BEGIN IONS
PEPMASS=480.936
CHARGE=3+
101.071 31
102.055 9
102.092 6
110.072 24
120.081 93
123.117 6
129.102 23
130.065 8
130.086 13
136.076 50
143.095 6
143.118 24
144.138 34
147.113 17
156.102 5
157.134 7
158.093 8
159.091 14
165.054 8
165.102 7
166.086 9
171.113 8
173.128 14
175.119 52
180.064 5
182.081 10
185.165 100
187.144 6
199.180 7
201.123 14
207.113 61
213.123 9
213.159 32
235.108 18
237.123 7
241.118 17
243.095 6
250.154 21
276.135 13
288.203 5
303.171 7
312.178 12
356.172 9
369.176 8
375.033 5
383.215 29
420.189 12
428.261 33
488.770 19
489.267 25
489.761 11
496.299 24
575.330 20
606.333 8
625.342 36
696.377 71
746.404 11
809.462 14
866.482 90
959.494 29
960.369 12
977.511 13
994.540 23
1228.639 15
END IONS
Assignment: VLSFQGLAELAHR, probability 99%
Modified residues: none | Formula: C65H105N19O18 | Monoisotopic mass: 1439.7885 Da | Matched intensity: 64% | Cleavages seen: 10 of 12 | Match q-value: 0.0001 | Precursor neutral mass: 1439.786 Da | Order taken from the database: V1-L2, S3-F4
Fragment annotation:
m/z 185.165: a2
m/z 120.081: imm F
m/z 866.482: y8
m/z 696.377: y6
m/z 207.113: internal SF-CO
m/z 175.119: y1
m/z 625.342: y5
m/z 213.159: b2
m/z 101.071: imm Q
m/z 383.215: y3
m/z 496.299: y4
m/z 143.118: internal GL-CO
m/z 110.072: imm H
m/z 994.540: y9
m/z 488.770: y9-H2O 2+
m/z 235.108: internal SF
m/z 1228.639: y11
m/z 809.462: y7
m/z 173.128: internal LS-CO
m/z 201.123: internal LS
m/z 977.511: y9-NH3
m/z 276.135: internal FQ
m/z 312.178: y2
m/z 420.189: internal SFQG
m/z 102.055: imm E
m/z 171.113: internal GL
m/z 158.093: y1-NH3

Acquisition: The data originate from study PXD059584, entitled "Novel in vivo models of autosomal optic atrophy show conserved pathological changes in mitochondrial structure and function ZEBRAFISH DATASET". The sample analysed here came from Danio rerio. Experimental condition: material: larval heads. The protease used was trypsin. Instrument = Q Exactive. The peak lists were processed by MaxQuant, which moves fragments of known charge to their 1+ m/z.